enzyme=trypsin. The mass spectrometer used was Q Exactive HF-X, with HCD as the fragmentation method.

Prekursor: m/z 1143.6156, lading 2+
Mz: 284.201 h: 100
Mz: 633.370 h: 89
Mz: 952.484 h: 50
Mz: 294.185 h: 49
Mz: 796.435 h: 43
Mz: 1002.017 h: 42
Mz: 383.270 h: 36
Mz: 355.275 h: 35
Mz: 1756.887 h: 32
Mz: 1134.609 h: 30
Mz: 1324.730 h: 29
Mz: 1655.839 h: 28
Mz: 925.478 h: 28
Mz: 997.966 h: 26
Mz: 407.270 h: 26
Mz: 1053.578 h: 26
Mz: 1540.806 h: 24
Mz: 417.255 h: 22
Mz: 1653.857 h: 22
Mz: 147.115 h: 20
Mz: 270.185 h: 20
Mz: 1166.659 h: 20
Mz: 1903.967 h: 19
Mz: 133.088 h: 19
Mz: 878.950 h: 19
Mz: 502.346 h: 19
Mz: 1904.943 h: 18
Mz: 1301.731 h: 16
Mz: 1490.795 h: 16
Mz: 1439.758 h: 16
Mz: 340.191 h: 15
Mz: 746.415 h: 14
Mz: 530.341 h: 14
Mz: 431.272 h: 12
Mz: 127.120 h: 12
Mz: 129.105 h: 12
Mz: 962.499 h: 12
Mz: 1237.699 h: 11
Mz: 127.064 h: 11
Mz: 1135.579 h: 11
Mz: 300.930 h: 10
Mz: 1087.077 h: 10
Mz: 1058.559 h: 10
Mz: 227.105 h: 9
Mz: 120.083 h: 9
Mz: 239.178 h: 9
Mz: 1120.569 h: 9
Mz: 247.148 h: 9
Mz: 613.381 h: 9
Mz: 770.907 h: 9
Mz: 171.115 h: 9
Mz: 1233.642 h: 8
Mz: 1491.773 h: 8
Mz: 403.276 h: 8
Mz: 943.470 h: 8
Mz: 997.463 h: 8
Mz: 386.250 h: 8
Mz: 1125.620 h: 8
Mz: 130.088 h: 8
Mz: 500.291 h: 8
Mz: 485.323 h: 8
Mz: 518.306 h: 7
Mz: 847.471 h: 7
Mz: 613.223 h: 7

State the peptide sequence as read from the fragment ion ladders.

The precursor's neutral mass is 2285.217 Da, given m/z 1143.6156 and charge 2+.

y ions in order from the C-terminus, measured from water plus a proton (19.018):
y1 147.115: +128.097 = K
y2 294.185: +147.070 = F
y3 407.270: +113.085 = L/I
y5 633.370: +226.100 = a gap (could be E + P, in either order)
y6 796.435: +163.065 = Y
y7 925.478: +129.043 = E
y8 1053.578: +128.100 = K
y9 1166.659: +113.081 = L/I
y10 1237.699: +71.040 = A
y11 1324.730: +87.031 = S
y12 1439.758: +115.028 = D
y13 1540.806: +101.048 = T
y14 1655.839: +115.033 = D
y15 1756.887: +101.048 = T
y16 1903.967: +147.080 = F
Subtracting the last y ion from MH+: 382.26 = an unresolved gap

Stepping through the b ions from the N-terminus, beginning from a proton (1.007):
b2 171.115: +170.108 = a gap (could be A + V, or G + L/I, in either order)
b3 284.201: +113.086 = L/I
b4 383.270: +99.069 = V
b5 530.341: +147.071 = F
b7 746.415: +216.074 = a gap (could be D + T, or E + S, in either order)
b8 847.471: +101.056 = T
b9 962.499: +115.028 = D
b11 1120.569: +158.070 = a gap (could be A + S, or G + T, in either order)
b12 1233.642: +113.073 = L/I
b14 1490.795: +257.153 = a gap (could be E + K, or R + T, in either order)
b15 1653.857: +163.062 = Y

Combined: [170.108]LVFTDTDSALKEY[226.100]LFK. These steps give only the mass of each gap. Each L may be isoleucine.

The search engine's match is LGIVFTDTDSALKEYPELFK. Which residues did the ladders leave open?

170.108: LG, 170.106 by calculation
226.100: PE, 226.095 by calculation
Total: 2285.183 Da calculated, 2285.217 Da from the precursor.

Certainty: 99%
Identified fragments:
mz,ion
120.083,imm. F
129.105,y1-H2O
130.088,y1-NH3
147.115,y1
171.115,b2
227.105,int(PE)
247.148,int(VF)
270.185,int(GIV)
284.201,b3
294.185,y2
340.191,int(PEL)
355.275,a4
383.270,b4
407.270,y3
417.255,int(GIVF)
502.346,a5
518.306,y4-H2O
530.341,b5
613.381,b6-H2O
633.370,y5
746.415,b7
770.907,y13++
796.435,y6
847.471,b8
878.950,y15++
925.478,y7
943.470,y16-H2O++
952.484,y16++
962.499,b9
1002.017,y17++
1053.578,y8
1058.559,y18++
1087.077,y19++
1120.569,b11
1134.609,p-H2O++
1166.659,y9
1233.642,b12
1237.699,y10
1324.730,y11
1439.758,y12
1490.795,b14
1540.806,y13
1653.857,b15
1655.839,y14
1756.887,y15
1903.967,y16